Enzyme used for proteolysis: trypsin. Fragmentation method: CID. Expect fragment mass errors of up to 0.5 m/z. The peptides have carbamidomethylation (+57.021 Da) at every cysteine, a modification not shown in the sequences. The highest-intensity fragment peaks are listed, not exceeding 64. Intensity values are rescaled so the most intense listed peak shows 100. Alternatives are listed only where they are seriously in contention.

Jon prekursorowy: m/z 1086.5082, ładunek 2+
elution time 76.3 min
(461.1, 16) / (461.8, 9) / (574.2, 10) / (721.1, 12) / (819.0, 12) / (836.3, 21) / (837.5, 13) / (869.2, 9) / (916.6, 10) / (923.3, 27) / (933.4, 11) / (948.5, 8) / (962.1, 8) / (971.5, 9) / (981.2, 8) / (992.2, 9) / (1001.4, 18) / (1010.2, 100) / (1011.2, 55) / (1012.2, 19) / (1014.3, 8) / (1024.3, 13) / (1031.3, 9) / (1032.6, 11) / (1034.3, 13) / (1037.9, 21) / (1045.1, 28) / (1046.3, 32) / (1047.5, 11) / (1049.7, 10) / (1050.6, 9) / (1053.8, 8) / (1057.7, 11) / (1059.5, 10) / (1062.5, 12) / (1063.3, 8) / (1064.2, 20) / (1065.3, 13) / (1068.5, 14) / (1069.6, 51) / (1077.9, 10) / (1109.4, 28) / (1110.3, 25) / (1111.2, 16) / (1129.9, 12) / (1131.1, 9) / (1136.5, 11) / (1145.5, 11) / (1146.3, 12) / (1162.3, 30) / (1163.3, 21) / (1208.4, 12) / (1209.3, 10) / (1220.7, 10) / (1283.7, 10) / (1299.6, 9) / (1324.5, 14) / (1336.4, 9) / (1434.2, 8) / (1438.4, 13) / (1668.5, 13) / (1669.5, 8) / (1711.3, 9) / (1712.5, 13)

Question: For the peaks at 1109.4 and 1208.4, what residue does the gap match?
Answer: It works out to 99.0, which fits valine (V) (residue mass 99.1).

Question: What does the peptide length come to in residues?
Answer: 20 amino acid residues.

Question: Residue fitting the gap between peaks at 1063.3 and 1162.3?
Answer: A gap of 99.0 fits valine (V), residue mass 99.1.

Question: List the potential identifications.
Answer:
1. GILGYTEDDVVSSDFIGDNR (confidence 0.99)

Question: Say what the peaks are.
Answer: y4 at 461.1, y5 at 574.2, y6 at 721.1, y7 at 836.3, y8 at 923.3, y9 at 1010.2, y10 at 1109.4, y11 at 1208.4, y13 at 1438.4, y15 at 1668.5, y18²⁺ at 1001.4, b10 at 1063.3, b11 at 1162.3, b13 at 1336.4, y9-H2O or y18-H2O²⁺ at 992.2, y7 iso1 at 837.5, y9 iso1 at 1011.2, b11 iso1 at 1163.3, y11 iso1 at 1209.3, y15 iso1 at 1669.5

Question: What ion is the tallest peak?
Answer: The peak at m/z 1010.2 is the ion y9, which here means the last 9 residues (SSDFIGDNR), charge 1+.

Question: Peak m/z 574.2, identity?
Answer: m/z 574.2: y5, the last 5 residues (IGDNR), charge 1+.

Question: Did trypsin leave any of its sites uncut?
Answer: None present.

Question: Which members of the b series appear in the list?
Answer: b10, b11 and b13.